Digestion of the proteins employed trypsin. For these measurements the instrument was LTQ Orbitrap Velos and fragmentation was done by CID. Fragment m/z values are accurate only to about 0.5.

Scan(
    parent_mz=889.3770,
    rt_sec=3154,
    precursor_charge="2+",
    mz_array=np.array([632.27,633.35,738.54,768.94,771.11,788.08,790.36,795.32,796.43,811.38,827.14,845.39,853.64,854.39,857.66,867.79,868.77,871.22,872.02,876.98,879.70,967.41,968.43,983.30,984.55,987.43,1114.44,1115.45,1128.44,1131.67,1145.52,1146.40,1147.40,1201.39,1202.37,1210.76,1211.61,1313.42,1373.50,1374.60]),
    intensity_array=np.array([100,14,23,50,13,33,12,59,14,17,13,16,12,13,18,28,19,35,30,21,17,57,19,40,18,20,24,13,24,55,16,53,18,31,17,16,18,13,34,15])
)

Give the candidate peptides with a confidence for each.
AGLYGDSFGDYPDNMR - almost certain

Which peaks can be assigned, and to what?
632.27	y5
633.35	y5 13C
768.94	y13^2+
795.32	y6
796.43	y6 13C
811.38	b8
967.41	y8
968.43	y8 13C
983.30	b10
1114.44	y9
1115.45	y9 13C
1128.44	b11-18
1146.40	b11
1147.40	b11 13C
1201.39	y10
1202.37	y10 13C
1373.50	y12
1374.60	y12 13C